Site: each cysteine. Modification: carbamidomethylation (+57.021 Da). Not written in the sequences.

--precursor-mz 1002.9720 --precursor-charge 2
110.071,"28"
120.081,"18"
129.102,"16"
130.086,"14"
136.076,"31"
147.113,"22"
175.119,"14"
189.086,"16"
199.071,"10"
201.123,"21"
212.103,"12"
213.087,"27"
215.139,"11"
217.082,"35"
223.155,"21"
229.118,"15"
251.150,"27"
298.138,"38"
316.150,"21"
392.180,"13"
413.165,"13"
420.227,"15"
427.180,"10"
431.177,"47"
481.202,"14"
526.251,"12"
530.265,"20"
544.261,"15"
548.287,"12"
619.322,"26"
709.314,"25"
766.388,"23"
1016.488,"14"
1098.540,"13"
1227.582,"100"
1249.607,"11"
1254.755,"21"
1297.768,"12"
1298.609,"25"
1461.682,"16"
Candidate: DTVDLYAPNSYFAQCIK [near certain]
Chemical formula: C90H133N21O29S
Explained intensity: 70%
Precursor neutral mass: 2003.929 Da
Order not shown by the fragments: D1-T2, P8-N9, S10-Y11, C15-I16
Explained peaks:
| m/z | ion |
|---|---|
| 147.113 | y1+ |
| 420.227 | y3+ |
| 548.287 | y4+ |
| 619.322 | y5+ |
| 766.388 | y6+ |
| 1016.488 | y8+ |
| 1227.582 | y10+ |
| 1298.609 | y11+ |
| 1461.682 | y12+ |
| 217.082 | b2+ |
| 316.150 | b3+ |
| 431.177 | b4+ |
| 544.261 | b5+ |
| 129.102 | y1-H2O+ |
| 130.086 | y1-NH3+ |
| 199.071 | b2-H2O+ |
| 298.138 | b3-H2O+ |
| 413.165 | b4-H2O+ |
| 526.251 | b5-H2O+ |
| 189.086 | a2+ |
| 201.123 | int(TV) |
| 212.103 | int(PN) |
| 229.118 | int(DL) |
| 392.180 | int(DLY) |
| 120.081 | F immonium |
| 136.076 | Y immonium |

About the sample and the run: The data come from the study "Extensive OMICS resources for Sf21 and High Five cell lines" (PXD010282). Organisms in this study: Spodoptera frugiperda and Trichoplusia ni. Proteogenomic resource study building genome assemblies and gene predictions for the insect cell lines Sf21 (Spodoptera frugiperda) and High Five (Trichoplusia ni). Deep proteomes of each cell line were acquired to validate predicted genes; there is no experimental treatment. Experimental condition: strain: Sf21; material: cells; extract: tryptic peptides, high pH reversed-phase prefractionated; method: MaxQuant Andromeda peak list, HCD FTMS. Proteins were cut into peptides with trypsin. Where isotope peaks gave a fragment's charge, it was converted to its singly charged m/z.